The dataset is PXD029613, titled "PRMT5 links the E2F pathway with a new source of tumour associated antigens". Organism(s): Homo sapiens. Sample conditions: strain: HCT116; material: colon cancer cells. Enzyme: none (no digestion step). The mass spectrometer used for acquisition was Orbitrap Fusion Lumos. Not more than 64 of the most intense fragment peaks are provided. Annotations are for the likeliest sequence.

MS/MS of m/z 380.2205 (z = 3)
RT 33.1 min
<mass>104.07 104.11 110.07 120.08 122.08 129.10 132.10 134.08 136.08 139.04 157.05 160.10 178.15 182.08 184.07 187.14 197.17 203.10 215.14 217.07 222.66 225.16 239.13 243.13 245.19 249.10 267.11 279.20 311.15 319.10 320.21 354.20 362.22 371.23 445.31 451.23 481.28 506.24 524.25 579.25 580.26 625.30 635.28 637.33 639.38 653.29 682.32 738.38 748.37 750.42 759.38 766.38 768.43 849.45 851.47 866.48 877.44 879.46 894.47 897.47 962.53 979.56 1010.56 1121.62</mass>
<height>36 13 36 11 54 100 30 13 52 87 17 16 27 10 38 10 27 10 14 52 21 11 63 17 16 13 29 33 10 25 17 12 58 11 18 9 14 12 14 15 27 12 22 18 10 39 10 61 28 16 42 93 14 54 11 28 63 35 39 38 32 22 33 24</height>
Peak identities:
- y1, 132.10
- y2, 245.19
- y5, 639.38
- y6, 768.43
- y7, 897.47
- y8, 1010.56
- b3, 371.23
- b7, 894.47
- y6-H2O, 750.42
- y7-H2O, 879.46
- b2-NH3, 225.16
- b3-NH3, 354.20
- b7-NH3, 877.44
- a7, 866.48
- Imm-H, 110.07
Best candidate: KLEEKEHLL
Assignment confidence: 0.98
Runners-up: -
Modified residues: none
Formula: C51H87N13O16
Calculated monoisotopic mass: 1137.6394 Da
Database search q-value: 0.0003
Organism: Homo sapiens
Observed mass: 1137.640 Da
Residues whose order the peaks leave open: K5-H7